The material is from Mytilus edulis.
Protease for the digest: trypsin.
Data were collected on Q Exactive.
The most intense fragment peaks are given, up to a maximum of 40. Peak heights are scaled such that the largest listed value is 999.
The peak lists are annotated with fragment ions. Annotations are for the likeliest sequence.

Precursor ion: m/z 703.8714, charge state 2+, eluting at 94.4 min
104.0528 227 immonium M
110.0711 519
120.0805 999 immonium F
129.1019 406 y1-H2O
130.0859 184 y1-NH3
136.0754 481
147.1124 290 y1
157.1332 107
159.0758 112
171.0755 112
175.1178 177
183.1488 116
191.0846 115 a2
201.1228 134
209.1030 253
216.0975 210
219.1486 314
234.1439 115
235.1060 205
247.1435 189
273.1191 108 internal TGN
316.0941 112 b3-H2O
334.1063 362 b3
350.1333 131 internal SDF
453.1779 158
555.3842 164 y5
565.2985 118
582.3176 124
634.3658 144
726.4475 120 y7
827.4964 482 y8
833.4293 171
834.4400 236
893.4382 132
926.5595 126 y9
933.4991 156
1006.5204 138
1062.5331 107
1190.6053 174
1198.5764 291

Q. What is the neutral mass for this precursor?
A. Neutral mass = 2 × (m/z − 1.00728) = 1405.728 Da.

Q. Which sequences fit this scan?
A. MSDFVTGNPLVVK (very strong, 99%)

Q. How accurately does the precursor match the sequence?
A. The deviation from the calculated m/z of 703.8710 is +0.5 ppm.

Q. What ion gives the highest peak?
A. The ion immonium F accounts for m/z 120.0805: the immonium ion of phenylalanine.